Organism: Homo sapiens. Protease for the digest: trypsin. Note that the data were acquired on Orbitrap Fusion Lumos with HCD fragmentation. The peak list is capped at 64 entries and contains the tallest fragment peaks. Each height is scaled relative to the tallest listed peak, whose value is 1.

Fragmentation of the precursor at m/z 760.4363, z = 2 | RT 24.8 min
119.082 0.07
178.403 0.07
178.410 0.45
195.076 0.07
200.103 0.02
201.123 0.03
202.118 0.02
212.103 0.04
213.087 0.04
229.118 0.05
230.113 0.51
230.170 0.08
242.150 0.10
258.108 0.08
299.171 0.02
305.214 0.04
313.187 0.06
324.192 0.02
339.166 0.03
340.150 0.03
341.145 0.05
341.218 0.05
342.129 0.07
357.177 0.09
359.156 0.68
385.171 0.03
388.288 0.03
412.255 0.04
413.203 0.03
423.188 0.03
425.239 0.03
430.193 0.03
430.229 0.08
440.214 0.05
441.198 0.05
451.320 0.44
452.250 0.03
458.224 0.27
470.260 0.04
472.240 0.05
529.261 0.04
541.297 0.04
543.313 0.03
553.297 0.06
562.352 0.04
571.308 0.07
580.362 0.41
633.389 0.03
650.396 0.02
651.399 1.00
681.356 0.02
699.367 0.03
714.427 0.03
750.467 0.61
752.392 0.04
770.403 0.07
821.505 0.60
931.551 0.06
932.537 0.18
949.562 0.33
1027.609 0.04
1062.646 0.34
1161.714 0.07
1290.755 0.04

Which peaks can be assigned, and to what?
200.103 int(QA); 201.123 int(EV-28); 202.118 a2; 212.103 b2-18; 213.087 b2-17; 229.118 int(EV); 230.113 b2; 242.150 int(LQ); 258.108 int(QE); 299.171 int(QAV); 305.214 cleaved tag; 313.187 int(LQA); 339.166 int(QEV-18); 341.145 b3-18; 341.218 int(VLQ); 342.129 b3-17; 357.177 int(QEV); 359.156 b3; 412.255 int(VLQA); 430.229 a4; 440.214 b4-18; 441.198 b4-17; 451.320 y1; 458.224 b4; 470.260 int(QEVL); 543.313 a5; 553.297 b5-18; 562.352 y2-18; 571.308 b5; 580.362 y2; 633.389 y3-18; 651.399 y3; 681.356 b6-18; 699.367 b6; 750.467 y4; 752.392 b7-18; 770.403 b7; 821.505 y5; 931.551 y6-18; 932.537 y6-17; 949.562 y6; 1062.646 y7; 1161.714 y8; 1290.755 y9

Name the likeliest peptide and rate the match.
TQEVLQAVAEK[TMTpro] (prob. 99%)